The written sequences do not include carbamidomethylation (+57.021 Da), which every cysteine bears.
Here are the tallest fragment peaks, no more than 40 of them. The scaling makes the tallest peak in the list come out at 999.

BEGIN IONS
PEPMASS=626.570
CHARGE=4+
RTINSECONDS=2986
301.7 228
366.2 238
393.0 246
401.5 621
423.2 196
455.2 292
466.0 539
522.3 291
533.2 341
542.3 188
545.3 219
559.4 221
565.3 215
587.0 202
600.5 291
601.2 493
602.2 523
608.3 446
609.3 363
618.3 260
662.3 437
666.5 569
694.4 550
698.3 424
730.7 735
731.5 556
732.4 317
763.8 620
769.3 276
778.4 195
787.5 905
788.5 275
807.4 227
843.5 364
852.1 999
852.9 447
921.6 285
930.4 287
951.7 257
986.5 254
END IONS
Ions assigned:
- y4, 533.2
- y5, 662.3
- y9(2+), 545.3
- y11(2+), 666.5
- y12(2+), 730.7
- y13(2+), 787.5
- y14(2+), 852.1
- y16(2+), 951.7
- b4, 455.2
- b5(2+), 301.7
- b8, 930.4
- b9(2+), 522.3
- b10(2+), 587.0
- b16(2+), 921.6
- b17(2+), 986.5
- y13-18(2+), 778.4
- y10(3+) or b7(2+), 401.5
- b5 or y10(2+), 602.2
Matches:
- RANLM[+15.9949]QAEIEELRASLEQTER (99%)
Mods: oxidation on M5
Intensity explained: 50%
Bonds covered: 9 of 20
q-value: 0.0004
Precursor neutral mass: 2502.251 Da
Stretches of unproven order: R1-L4, Q6-A7, E11-L12, R13-L16, Q18-R21

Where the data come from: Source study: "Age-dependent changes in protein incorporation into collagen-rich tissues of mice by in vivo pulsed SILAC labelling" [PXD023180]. The sample was prepared from Mus musculus. The enzyme used for digestion was trypsin. Fragmentation | CID. The fragment scans are low resolution (about ±0.5 m/z).